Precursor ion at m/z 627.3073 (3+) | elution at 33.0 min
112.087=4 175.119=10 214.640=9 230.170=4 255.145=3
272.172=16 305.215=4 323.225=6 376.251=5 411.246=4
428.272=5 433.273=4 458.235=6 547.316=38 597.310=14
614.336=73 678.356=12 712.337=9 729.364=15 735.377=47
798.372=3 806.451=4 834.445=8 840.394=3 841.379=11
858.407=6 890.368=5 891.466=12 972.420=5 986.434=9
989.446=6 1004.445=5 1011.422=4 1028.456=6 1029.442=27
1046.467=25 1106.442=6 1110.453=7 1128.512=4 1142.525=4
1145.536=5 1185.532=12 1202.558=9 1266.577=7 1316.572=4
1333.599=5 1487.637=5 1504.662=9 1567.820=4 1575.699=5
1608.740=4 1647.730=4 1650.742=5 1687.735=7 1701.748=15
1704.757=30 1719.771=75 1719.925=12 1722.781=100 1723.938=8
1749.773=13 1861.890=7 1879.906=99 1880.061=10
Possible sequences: {"[TMTpro]-AGNMGVGMEDGERPR": "99%"}
PTMs: a TMTpro tag on the N-terminus | Formula: C69[13C]7H127N23[15N]2O26S2 | Theoretical neutral mass: 1878.9001 Da | Error: -0.0 ppm | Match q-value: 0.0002
Ion assignments: 112.087 [R-NH3 immonium], 175.119 [y1], 214.640 [y3(2+)], 255.145 [y2-NH3], 272.172 [y2], 305.215 [tag ion], 376.251 [b1], 411.246 [y3-NH3], 428.272 [y3], 433.273 [b2], 547.316 [b3], 597.310 [y5-NH3], 614.336 [y5], 678.356 [b4], 712.337 [y6-NH3], 729.364 [y6], 735.377 [b5], 806.451 [a6], 834.445 [b6], 840.394 [y7-H2O], 841.379 [y7-NH3], 858.407 [y7], 891.466 [b7], 972.420 [y8-NH3], 989.446 [y8], 1028.456 [y9-H2O], 1029.442 [y9-NH3], 1046.467 [y9], 1128.512 [y10-NH3], 1145.536 [y10], 1185.532 [y11-NH3], 1202.558 [y11], 1266.577 [b10], 1316.572 [y12-NH3], 1333.599 [y12], 1487.637 [y14-NH3], 1504.662 [y14], 1608.740 [b13], 1879.906 [precursor]

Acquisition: Sample from Rattus norvegicus. Experimental condition: material: hippocampus; time: aged (70 weeks old at start); tmt mix: ethanol gavage and water gavage rats; fraction: 16. Proteins were digested with trypsin. Tandem mass spectra were obtained on Q Exactive HF.